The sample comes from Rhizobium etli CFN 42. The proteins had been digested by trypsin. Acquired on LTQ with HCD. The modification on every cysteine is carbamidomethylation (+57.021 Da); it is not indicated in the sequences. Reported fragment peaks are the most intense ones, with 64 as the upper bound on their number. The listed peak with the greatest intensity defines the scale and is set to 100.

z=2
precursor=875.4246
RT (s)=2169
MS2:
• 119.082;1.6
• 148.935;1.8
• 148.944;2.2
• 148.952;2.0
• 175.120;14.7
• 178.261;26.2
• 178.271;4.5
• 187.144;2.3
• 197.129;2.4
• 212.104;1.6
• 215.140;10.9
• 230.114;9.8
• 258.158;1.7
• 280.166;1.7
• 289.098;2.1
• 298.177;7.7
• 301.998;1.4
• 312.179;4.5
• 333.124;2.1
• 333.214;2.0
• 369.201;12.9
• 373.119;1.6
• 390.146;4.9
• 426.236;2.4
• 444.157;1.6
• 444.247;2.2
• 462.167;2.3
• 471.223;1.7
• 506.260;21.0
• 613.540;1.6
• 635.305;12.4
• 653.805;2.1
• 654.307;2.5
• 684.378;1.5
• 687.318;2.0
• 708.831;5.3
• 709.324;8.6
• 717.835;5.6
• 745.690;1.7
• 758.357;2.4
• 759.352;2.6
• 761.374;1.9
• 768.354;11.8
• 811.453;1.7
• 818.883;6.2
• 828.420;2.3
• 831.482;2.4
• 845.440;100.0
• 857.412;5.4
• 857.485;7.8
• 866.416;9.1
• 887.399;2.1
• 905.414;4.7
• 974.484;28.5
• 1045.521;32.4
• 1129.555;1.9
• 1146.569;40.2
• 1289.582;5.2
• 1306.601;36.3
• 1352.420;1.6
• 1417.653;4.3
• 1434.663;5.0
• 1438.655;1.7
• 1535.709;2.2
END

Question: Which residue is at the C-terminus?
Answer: R, arginine.

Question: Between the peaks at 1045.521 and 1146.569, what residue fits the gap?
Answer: The difference is 101.048, which corresponds to threonine (T), residue mass 101.048.

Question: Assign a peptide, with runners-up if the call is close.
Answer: LTTQCTAEPIEHGHR - 0.99

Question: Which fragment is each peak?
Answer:
  175.120 y_1
  312.179 y_2
  369.201 y_3
  506.260 y_4
  635.305 y_5
  845.440 y_7
  974.484 y_8
  1045.521 y_9
  1146.569 y_10
  1306.601 y_11
  653.805 y_11++
  1434.663 y_12
  717.835 y_12++
  1535.709 y_13
  768.354 y_13++
  818.883 y_14++
  215.140 b_2
  444.247 b_4
  905.414 b_8
  828.420 y_7-NH3
  1289.582 y_11-NH3
  708.831 y_12-H2O++
  709.324 y_12-NH3++
  759.352 y_13-H2O++
  197.129 b_2-H2O
  298.177 b_3-H2O
  426.236 b_4-H2O
  687.318 b_6-H2O
  758.357 b_7-H2O
  887.399 b_8-H2O
  187.144 a_2
  866.416 precursor-H2O++
  212.104 internal-TQ-H2O
  230.114 internal-TQ
  289.098 internal-QC
  333.124 internal-CTA
  390.146 internal-TQC
  462.167 internal-CTAE
  654.307 y_11++ M+1